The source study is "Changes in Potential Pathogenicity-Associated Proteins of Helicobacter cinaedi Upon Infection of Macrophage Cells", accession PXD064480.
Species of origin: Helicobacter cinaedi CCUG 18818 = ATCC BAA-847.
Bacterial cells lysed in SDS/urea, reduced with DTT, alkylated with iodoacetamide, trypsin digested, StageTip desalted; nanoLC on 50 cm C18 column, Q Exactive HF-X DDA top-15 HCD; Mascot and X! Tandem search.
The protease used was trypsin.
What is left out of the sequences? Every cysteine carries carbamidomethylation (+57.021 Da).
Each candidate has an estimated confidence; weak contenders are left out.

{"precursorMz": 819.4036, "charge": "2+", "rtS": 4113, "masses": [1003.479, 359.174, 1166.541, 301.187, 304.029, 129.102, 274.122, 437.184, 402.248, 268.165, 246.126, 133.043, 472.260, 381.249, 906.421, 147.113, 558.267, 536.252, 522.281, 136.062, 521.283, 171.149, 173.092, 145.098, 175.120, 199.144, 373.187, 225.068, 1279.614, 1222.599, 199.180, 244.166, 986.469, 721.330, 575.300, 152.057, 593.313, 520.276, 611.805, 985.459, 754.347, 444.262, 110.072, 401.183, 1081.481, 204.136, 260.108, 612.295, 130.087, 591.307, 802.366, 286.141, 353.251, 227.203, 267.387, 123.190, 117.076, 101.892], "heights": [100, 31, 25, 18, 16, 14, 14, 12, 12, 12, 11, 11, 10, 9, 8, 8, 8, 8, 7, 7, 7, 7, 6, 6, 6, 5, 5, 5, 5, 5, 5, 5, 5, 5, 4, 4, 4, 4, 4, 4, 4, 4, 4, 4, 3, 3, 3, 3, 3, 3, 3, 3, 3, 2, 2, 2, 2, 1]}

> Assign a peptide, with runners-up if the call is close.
{"VVCLYPSGGTSDVQR": "secure"}

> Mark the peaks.
mz,ion
133.043,C(cam) immonium
171.149,a2
175.120,y1
199.144,b2
246.126,int(CL-CO)
260.108,int(VC)
274.122,int(CL)
359.174,b3
373.187,int(VCL)
402.248,y3
437.184,int(CLY)
444.262,a4
472.260,b4
536.252,int(VCLY)
802.366,y8-NH3
906.421,y9
985.459,y10-H2O
986.469,y10-NH3
1003.479,y10
1166.541,y11
1279.614,y12

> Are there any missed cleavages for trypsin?
Missed cleavages: none.

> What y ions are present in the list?
y1, y3, y9, y10, y11 and y12.

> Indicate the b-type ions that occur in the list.
b2, b3 and b4.